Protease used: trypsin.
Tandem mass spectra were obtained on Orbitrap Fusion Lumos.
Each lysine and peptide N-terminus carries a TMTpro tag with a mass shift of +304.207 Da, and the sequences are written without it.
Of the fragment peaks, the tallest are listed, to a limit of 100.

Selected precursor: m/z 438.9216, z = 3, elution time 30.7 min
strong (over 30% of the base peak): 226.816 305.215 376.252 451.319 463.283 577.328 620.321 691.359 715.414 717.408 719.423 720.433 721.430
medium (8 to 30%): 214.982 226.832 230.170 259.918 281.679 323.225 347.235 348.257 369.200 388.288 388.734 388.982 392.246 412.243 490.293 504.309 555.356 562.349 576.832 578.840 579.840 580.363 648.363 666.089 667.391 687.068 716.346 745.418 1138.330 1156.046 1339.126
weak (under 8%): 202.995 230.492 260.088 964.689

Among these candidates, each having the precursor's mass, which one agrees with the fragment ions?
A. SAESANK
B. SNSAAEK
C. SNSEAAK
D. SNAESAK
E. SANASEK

SANASEK, candidate E.

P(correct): 0.98
Peaks accounted for: 451.319 y1 | 577.328 b3 | 305.215 tag ion | 463.283 b2 | 580.363 y2 | 562.349 y2-H2O | 281.679 y2-H2O++ | 392.246 b1 | 648.363 b4 | 667.391 y3